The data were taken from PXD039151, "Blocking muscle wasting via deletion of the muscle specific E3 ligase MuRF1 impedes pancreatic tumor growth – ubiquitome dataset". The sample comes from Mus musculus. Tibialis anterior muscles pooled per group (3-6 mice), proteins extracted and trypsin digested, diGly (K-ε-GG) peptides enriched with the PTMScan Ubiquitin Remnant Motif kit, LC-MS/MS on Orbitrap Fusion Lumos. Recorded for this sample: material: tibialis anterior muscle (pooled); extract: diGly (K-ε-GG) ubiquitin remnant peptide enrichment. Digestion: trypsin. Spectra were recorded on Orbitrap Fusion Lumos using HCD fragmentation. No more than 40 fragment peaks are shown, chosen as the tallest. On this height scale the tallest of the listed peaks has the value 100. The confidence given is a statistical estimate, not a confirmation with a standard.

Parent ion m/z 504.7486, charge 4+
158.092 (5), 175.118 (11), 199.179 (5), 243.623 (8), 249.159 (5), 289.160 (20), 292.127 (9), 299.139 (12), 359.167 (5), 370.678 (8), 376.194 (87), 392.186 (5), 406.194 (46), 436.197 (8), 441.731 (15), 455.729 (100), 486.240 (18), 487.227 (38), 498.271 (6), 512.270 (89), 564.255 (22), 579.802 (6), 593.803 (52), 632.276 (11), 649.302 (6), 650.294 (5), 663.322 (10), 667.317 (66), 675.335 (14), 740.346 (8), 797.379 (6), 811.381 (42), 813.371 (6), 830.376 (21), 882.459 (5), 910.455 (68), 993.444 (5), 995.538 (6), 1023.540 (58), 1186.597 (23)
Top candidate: HRPSFDAVLYYYQSGGR
How sure: secure
Mods: none
Monoisotopic mass: 2014.9650 Da
Precursor mass error: +0.2 ppm
Explained intensity: 88%
Backbone bonds with an ion: 10 of 16
Observed mass: 2014.965 Da
Explained peaks: y1-17 158.092; y1 175.118; y5-18(2+) 243.623; y3 289.160; int YQ 292.127; y4-17 359.167; b6(2+) 370.678; y4 376.194; b7(2+) 406.194; b8(2+) 455.729; y5-18 486.240; y5-17 487.227; b9(2+) 512.270; b10(2+) 593.803; y6-18 649.302; y6-17 650.294; y6 667.317; b11(2+) 675.335; b6 740.346; b7 811.381; y14(2+) 813.371; y7 830.376; a8 882.459; b8 910.455; y8 993.444; a9 995.538; b9 1023.540; b10 1186.597